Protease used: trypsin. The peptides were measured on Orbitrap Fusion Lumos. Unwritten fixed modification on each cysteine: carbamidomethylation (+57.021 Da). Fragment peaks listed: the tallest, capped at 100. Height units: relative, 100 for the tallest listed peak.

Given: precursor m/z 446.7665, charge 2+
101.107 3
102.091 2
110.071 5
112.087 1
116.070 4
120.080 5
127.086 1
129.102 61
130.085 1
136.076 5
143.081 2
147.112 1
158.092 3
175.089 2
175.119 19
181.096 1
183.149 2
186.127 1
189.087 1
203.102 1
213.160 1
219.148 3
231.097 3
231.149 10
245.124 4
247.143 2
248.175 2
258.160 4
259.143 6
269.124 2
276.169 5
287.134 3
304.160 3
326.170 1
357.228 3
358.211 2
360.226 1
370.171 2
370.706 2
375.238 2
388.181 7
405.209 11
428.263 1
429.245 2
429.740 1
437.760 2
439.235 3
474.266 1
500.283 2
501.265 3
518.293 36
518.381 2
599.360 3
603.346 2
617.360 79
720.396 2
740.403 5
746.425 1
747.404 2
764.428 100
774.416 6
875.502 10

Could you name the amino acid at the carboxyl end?
R, that is, arginine.

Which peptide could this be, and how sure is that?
{"KFVLTER": "99%"}

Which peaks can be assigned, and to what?
| m/z | ion |
|---|---|
| 175.119 | y1 |
| 304.160 | y2 |
| 405.209 | y3 |
| 518.293 | y4 |
| 617.360 | y5 |
| 764.428 | y6 |
| 276.169 | b2 |
| 375.238 | b3 |
| 158.092 | y1-17 |
| 287.134 | y2-17 |
| 388.181 | y3-17 |
| 500.283 | y4-18 |
| 501.265 | y4-17 |
| 746.425 | y6-18 |
| 747.404 | y6-17 |
| 258.160 | b2-18 |
| 259.143 | b2-17 |
| 357.228 | b3-18 |
| 358.211 | b3-17 |
| 101.107 | a1 |
| 248.175 | a2 |
| 437.760 | precursor-18^2+ |
| 203.102 | int(TE-28) |
| 213.160 | int(VL) |
| 219.148 | int(FV-28) |
| 231.097 | int(TE) |
| 247.143 | int(FV) |
| 360.226 | int(FVL) |
| 112.087 | imm(R-17) |
| 120.080 | imm(F) |

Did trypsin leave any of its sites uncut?
1 left uncut: after K1.

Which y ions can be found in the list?
y1, y2, y3, y4, y5 and y6.